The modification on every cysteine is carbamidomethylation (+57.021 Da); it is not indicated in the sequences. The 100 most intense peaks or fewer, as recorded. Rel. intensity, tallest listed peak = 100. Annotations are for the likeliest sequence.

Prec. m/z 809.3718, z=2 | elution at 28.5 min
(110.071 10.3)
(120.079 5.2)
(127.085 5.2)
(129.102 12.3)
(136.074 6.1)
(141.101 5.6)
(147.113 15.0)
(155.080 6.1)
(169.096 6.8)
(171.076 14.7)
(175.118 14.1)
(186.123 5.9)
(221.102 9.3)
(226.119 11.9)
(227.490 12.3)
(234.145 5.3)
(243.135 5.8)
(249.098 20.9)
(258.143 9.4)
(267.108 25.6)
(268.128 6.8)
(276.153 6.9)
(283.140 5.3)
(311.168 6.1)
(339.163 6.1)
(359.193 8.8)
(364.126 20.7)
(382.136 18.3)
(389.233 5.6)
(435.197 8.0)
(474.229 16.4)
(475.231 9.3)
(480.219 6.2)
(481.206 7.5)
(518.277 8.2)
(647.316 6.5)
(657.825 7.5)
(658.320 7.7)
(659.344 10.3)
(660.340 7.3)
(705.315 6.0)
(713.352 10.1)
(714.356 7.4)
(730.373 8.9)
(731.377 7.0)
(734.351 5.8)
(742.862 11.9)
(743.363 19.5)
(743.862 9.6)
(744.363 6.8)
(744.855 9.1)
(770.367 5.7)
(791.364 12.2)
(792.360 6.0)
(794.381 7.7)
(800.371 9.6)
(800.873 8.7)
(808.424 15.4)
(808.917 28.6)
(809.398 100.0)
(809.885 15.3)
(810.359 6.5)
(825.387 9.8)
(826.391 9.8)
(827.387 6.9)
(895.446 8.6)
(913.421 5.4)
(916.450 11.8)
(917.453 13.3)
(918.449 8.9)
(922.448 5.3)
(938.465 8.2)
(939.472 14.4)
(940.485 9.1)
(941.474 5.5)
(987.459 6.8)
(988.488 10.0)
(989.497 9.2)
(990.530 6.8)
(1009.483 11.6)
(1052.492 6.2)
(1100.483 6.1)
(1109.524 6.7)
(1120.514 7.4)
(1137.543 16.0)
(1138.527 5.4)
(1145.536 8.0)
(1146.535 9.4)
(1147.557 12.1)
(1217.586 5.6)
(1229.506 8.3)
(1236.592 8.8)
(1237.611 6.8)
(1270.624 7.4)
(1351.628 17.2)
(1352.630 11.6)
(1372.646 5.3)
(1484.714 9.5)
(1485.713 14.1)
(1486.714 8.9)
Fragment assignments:
267.108 b2
249.098 b2-H2O
364.126 b3-H2O
382.136 b3
1351.628 y11
1137.543 y9
147.113 y1
129.102 y1-H2O
1352.630 y11 iso1
1009.483 y8
110.071 H immonium
800.371 prec-H2O++
258.143 y2-H2O
744.855 y12++
1236.592 y10
800.873 prec-H2O++ iso1
895.446 y7
1229.506 b10
518.277 y4
794.381 y6
481.206 b4
1120.514 y9-NH3
276.153 y2
647.316 y5
480.219 int HDVQ
1100.483 b9
389.233 y3
120.079 F immonium
Best match: EHDVQNTFEEIEK
Match confidence: 0.99
From protein: 3-oxoacyl-[acyl-carrier-protein] reductase (CBR4, A4IFA7)
Location: 60-72
Precursor neutral mass: 1616.729 Da
Order not shown by the fragments: none

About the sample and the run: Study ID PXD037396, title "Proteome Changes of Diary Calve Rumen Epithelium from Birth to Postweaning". The sample was obtained from Bos taurus. Recorded for this sample: strain: Holstein; material: rumen epithelium. Proteolysis: trypsin. Spectra were recorded on Q Exactive HF using HCD fragmentation.